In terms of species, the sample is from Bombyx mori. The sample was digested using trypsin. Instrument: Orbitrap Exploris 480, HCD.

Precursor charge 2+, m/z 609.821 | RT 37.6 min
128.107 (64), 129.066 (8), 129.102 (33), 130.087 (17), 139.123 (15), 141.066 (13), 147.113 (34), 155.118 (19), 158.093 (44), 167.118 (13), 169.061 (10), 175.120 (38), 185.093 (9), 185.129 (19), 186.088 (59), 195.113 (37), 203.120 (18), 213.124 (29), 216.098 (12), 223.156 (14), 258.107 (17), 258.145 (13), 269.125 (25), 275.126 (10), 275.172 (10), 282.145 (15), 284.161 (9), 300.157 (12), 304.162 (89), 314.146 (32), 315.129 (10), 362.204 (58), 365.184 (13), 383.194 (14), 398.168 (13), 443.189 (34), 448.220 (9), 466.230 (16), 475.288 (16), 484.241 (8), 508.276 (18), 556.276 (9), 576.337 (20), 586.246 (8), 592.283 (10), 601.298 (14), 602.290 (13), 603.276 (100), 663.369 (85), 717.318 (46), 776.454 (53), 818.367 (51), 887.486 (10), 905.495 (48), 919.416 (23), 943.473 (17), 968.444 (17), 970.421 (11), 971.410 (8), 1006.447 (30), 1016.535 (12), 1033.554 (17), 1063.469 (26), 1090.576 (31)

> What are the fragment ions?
{"147.113": "y_1 +K", "275.172": "y_2 +Q", "362.204": "y_3 +S", "475.288": "y_4 +I", "576.337": "y_5 +T", "663.369": "y_6 +S", "776.454": "y_7 +I", "905.495": "y_8 +E", "1033.554": "y_9 +Q", "1090.576": "y_10 +G", "129.066": "b_1 +[Carbamidomethyl]-A", "186.088": "b_2 +G", "314.146": "b_3 +Q", "443.189": "b_4 +E", "556.276": "b_5 +I", "129.102": "y_1-H2O", "130.087": "y_1-NH3", "258.145": "y_2-NH3", "887.486": "y_8-H2O", "1016.535": "y_9-NH3", "508.276": "y_9-H2O^2", "158.093": "a_2", "315.129": "internal GQE"}

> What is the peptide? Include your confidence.
[Carbamidomethyl]-AGQEISTISQK 85%

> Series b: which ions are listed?
b1, b2, b3, b4 and b5.

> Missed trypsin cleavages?
Missed sites: 0.